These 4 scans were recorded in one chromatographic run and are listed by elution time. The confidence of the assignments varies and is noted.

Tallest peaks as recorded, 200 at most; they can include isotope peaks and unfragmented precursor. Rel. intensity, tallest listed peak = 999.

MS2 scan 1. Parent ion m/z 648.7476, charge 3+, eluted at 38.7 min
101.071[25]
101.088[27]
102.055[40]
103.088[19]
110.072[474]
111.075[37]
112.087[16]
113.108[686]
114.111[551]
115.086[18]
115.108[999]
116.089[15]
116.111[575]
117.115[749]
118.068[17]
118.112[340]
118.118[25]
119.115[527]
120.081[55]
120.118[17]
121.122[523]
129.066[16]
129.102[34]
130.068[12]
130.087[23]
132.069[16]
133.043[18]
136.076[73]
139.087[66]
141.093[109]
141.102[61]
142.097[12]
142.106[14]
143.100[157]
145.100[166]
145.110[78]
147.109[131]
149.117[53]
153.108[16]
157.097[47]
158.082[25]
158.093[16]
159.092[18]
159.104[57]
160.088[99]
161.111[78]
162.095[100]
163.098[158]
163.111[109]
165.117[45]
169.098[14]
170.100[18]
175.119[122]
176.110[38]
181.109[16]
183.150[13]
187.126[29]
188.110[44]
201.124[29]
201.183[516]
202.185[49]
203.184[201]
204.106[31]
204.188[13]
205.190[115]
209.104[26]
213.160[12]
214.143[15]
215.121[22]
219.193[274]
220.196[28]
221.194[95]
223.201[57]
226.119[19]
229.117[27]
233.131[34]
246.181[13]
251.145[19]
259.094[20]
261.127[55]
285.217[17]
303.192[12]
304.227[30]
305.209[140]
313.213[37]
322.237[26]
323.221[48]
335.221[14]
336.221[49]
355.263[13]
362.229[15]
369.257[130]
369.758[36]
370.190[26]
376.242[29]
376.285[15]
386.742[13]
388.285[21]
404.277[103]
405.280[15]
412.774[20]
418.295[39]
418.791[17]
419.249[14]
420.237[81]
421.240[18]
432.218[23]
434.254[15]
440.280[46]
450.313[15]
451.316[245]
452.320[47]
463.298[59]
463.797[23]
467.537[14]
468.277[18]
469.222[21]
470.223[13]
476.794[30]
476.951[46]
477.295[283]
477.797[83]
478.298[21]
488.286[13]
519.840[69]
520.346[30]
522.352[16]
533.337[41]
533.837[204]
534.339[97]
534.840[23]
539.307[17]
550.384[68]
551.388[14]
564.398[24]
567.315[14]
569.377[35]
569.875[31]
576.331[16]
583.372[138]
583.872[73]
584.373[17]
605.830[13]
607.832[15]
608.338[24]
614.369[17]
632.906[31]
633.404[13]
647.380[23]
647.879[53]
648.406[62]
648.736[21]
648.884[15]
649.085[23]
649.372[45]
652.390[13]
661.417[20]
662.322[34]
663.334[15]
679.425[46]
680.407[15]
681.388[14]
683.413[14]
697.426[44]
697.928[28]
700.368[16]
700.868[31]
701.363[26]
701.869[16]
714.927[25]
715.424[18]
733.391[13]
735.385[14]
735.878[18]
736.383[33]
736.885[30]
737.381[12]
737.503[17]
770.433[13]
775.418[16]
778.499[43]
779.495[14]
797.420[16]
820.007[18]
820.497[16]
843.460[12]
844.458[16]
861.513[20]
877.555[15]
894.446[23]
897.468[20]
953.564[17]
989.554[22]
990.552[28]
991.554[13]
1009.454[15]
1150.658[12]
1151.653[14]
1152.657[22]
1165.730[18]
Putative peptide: (itraq8)-K(itraq8)SELVVEVK(itraq8) via the M+1 peak, probability 99%
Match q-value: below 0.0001
Interpreted peaks: 102.06 = imm(E), 113.11 = reporter ion, 114.11 = reporter ion, 115.11 = reporter ion, 116.11 = reporter ion, 117.12 = reporter ion, 118.11 = reporter ion, 118.12 = reporter ion, 119.12 = reporter ion, 120.12 = reporter ion, 121.12 = reporter ion, 305.21 = whole tag, 369.26 = b1²⁺, 369.76 = b1²⁺+i, 412.77 = b2²⁺, 451.32 = y1, 452.32 = y1+i, 477.30 = b3²⁺, 477.80 = b3²⁺+i, 478.30 = b3²⁺+2i, 533.84 = b4²⁺, 534.34 = b4²⁺+i, 534.84 = b4²⁺+2i, 550.38 = y2, 551.39 = y2+i, 583.37 = b5²⁺, 583.87 = b5²⁺+i, 584.37 = b5²⁺+2i, 632.91 = b6²⁺, 633.40 = b6²⁺+i, 661.42 = y3-H2O, 679.43 = y3, 697.43 = b7²⁺, 697.93 = b7²⁺+i, 737.50 = b1, 778.50 = y4, 877.56 = y5, 1165.73 = b5

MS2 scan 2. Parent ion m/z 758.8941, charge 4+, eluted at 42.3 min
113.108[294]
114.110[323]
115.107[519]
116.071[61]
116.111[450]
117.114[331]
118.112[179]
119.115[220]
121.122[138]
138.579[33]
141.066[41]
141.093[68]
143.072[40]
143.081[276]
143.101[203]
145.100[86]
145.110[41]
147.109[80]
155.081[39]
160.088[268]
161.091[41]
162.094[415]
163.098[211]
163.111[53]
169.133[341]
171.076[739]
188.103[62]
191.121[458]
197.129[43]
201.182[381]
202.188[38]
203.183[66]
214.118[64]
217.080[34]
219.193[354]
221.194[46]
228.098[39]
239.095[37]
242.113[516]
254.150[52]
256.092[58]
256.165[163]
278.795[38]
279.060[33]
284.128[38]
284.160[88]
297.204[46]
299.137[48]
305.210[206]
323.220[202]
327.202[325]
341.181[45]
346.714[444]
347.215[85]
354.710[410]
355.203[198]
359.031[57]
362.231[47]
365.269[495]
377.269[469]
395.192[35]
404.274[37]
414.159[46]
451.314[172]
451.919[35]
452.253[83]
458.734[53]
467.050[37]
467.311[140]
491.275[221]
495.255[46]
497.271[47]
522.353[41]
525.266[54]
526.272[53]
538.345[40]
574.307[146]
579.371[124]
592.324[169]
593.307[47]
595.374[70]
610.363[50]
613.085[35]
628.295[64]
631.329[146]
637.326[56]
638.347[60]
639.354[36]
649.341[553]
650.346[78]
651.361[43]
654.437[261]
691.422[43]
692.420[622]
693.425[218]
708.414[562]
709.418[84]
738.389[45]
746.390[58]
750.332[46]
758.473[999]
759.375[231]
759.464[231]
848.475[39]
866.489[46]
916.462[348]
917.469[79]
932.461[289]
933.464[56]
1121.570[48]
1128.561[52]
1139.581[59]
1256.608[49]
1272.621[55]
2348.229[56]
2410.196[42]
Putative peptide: (itraq8)-GETGPP(ox)GP(ox)VGSP(ox)GLP(ox)GAIGTDGTP(ox)GAK(itraq8), probability 40%
Interpreted peaks: 113.11 = reporter ion, 114.11 = reporter ion, 115.11 = reporter ion, 116.11 = reporter ion, 117.11 = reporter ion, 118.11 = reporter ion, 119.12 = reporter ion, 121.12 = reporter ion, 242.11 = int(P(ox)GA), 284.16 = int(P(ox)GL), 305.21 = whole tag, 341.18 = int(GLP(ox)G), 346.71 = y4²⁺, 347.22 = y4²⁺+i, 362.23 = b1, 451.31 = y1, 491.28 = b2, 522.35 = y2, 525.27 = y8-NH3²⁺, 574.31 = b3-H2O, 579.37 = y3, 592.32 = b3, 631.33 = b4-H2O, 649.34 = b4, 650.35 = b4+i, 692.42 = y4, 693.43 = y4+i, 746.39 = b5, 916.46 = b7, 917.47 = b7+i, 1128.56 = b9, 1272.62 = b11

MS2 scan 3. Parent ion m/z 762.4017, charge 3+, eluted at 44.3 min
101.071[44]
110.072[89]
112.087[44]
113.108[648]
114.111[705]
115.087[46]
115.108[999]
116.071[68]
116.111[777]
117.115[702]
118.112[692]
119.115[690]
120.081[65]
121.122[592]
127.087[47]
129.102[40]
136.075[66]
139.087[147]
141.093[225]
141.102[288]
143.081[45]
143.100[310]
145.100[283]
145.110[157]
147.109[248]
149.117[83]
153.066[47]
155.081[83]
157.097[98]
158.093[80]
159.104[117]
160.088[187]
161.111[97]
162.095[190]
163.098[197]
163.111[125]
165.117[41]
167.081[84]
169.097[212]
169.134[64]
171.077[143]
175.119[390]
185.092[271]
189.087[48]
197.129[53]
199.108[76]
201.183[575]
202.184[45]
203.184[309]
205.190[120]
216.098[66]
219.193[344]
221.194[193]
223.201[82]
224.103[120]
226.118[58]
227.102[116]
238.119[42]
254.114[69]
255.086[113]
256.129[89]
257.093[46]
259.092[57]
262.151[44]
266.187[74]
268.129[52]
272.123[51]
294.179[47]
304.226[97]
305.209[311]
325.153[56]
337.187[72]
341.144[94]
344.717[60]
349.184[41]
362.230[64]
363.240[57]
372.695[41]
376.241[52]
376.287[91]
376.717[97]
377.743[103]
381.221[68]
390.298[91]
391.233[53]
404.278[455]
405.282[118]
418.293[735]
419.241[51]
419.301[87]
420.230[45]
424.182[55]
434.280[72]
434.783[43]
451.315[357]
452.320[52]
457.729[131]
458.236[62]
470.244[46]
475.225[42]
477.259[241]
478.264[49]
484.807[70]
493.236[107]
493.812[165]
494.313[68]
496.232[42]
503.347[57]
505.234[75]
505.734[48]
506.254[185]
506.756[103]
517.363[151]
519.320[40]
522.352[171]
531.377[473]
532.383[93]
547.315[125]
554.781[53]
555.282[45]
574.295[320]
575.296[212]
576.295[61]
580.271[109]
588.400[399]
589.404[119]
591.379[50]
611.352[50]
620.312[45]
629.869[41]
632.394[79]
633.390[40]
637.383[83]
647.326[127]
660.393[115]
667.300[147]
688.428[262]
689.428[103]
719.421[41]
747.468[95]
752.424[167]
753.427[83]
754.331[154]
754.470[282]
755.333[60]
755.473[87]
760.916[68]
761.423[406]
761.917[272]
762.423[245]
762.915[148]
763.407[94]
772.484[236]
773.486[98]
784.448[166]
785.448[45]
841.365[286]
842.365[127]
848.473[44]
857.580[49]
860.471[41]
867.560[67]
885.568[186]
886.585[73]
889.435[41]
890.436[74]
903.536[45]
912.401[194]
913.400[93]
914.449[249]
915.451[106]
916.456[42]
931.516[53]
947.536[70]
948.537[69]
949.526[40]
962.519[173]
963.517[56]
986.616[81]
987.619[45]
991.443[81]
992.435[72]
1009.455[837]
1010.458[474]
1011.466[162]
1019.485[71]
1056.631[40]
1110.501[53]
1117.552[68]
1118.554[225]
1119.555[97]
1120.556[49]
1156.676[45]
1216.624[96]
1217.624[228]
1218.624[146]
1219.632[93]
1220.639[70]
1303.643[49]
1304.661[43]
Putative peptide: (itraq8)-LLGPSLTSTTPASSSSGSSSR via the M+1 peak, probability 99%
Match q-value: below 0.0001
Interpreted peaks: 112.09 = imm(R-NH3), 113.11 = reporter ion, 114.11 = reporter ion, 115.11 = reporter ion, 116.11 = reporter ion, 117.12 = reporter ion, 118.11 = reporter ion, 119.12 = reporter ion, 121.12 = reporter ion, 158.09 = y1-NH3, 175.12 = y1, 238.12 = y5-H2O²⁺, 256.13 = int(PAS), 262.15 = y2, 325.15 = y7-H2O²⁺, 349.18 = y3, 390.30 = a1, 418.29 = b1, 419.30 = b1+i, 475.23 = y5-H2O, 493.24 = y5, 496.23 = y11-H2O²⁺, 505.23 = y11²⁺, 505.73 = y11²⁺+i, 531.38 = b2, 532.38 = b2+i, 580.27 = y6, 588.40 = b3, 589.40 = b3+i, 667.30 = y7, 754.33 = y8, 754.47 = b5-H2O, 755.33 = y8+i, 755.47 = b5-H2O+i, 772.48 = b5, 773.49 = b5+i, 841.37 = y9, 842.37 = y9+i, 857.58 = a6, 867.56 = b6-H2O, 885.57 = b6, 912.40 = y10, 913.40 = y10+i, 986.62 = b7, 987.62 = b7+i, 991.44 = y11-H2O, 1009.46 = y11, 1010.46 = y11+i, 1011.47 = y11+2i, 1110.50 = y12, 1156.68 = b9-H2O

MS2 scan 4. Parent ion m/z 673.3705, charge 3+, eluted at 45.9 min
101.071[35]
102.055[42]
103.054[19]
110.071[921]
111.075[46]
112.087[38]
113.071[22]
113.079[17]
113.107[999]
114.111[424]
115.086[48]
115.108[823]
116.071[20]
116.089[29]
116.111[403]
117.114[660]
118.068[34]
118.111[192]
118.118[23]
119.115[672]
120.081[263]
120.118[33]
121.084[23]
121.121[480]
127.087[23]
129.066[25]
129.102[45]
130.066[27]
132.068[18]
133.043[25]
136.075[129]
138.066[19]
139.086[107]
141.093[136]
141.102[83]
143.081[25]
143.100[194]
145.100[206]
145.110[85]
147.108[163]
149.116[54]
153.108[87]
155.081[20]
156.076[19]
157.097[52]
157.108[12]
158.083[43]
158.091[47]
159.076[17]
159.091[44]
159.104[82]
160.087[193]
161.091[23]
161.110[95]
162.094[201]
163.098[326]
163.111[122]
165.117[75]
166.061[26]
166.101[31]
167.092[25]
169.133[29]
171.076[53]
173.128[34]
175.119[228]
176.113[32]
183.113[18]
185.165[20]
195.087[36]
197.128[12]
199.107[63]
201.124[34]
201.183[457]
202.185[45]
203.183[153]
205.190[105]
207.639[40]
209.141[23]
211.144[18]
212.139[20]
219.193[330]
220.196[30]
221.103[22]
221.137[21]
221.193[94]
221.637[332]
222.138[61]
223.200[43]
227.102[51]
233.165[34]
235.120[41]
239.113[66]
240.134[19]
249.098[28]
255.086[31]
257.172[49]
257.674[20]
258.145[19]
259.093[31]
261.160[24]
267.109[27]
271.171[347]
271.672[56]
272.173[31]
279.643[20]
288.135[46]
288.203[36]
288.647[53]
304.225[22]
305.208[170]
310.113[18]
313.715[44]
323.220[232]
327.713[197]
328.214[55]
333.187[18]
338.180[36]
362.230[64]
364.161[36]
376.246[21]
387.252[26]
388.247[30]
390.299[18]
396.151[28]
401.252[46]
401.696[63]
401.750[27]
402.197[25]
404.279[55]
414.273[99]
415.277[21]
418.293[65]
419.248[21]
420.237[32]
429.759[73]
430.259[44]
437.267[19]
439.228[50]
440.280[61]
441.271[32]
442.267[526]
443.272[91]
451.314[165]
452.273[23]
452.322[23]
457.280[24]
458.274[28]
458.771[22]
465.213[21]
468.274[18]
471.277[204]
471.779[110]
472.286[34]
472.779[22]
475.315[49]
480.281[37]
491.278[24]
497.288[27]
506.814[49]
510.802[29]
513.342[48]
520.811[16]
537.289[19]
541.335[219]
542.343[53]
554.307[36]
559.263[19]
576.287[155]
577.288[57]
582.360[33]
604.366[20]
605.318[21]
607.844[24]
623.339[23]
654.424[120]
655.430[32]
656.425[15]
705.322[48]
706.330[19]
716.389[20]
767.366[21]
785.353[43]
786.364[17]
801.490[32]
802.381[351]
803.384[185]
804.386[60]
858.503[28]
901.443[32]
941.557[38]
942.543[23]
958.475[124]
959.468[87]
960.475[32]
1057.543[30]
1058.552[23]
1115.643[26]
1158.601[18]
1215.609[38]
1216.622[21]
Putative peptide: (itraq8)-HVLFGTVGVPEHTYR via the M+2 peak, probability 99%
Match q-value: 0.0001
Interpreted peaks: 102.06 = imm(E), 110.07 = imm(H), 111.08 = imm(H)+i, 112.09 = imm(R-NH3), 113.11 = reporter ion, 114.11 = reporter ion, 115.11 = reporter ion, 116.11 = reporter ion, 117.11 = reporter ion, 118.11 = reporter ion, 118.12 = reporter ion, 119.12 = reporter ion, 120.12 = reporter ion, 121.12 = reporter ion, 129.10 = int(VG-CO), 136.08 = imm(Y), 157.10 = int(VG), 157.11 = y1-H2O, 158.09 = y1-NH3, 159.08 = int(GT), 169.13 = int(VP-CO), 173.13 = int(TV-CO), 175.12 = y1, 183.11 = int(TV-H2O), 197.13 = int(VP), 199.11 = int(PE-CO), 201.12 = int(TV), 221.10 = int(HT-H2O), 221.64 = b1²⁺, 222.14 = b1²⁺+i, 227.10 = int(PE), 233.17 = int(LF-CO), 239.11 = int(HT), 240.13 = int(GTV-H2O), 249.10 = int(EH-H2O), 258.15 = int(GTV), 261.16 = int(LF), 267.11 = int(EH), 271.17 = b2²⁺, 271.67 = b2²⁺+i, 272.17 = b2²⁺+2i, 279.64 = y4-H2O²⁺, 288.65 = y4²⁺, 327.71 = b3²⁺, 328.21 = b3²⁺+i, 338.18 = y2, 364.16 = int(PEH), 401.25 = b4²⁺, 401.70 = y6²⁺, 402.20 = y6²⁺+i, 414.27 = a1, 415.28 = a1+i, 429.76 = b5²⁺, 430.26 = b5²⁺+i, 439.23 = y3, 442.27 = b1, 443.27 = b1+i, 471.28 = b6-H2O²⁺, 471.78 = b6-H2O²⁺+i, 480.28 = b6²⁺, 513.34 = a2, 520.81 = b7-H2O²⁺, 541.34 = b2, 542.34 = b2+i, 559.26 = y4-NH3, 576.29 = y4, 577.29 = y4+i, 654.42 = b3, 655.43 = b3+i, 705.32 = y5, 706.33 = y5+i, 785.35 = y6-NH3, 801.49 = b4, 802.38 = y6, 803.38 = y6+i, 804.39 = y6+2i, 858.50 = b5, 901.44 = y7, 941.56 = b6-H2O, 958.48 = y8, 1057.54 = y9, 1058.55 = y9+i, 1115.64 = b8, 1158.60 = y10, 1215.61 = y11, 1216.62 = y11+i

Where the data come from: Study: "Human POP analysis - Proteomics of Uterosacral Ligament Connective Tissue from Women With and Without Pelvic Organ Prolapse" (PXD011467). The sample analysed here came from Homo sapiens. Proteins were subjected to digestion with trypsin. The data come from Q Exactive.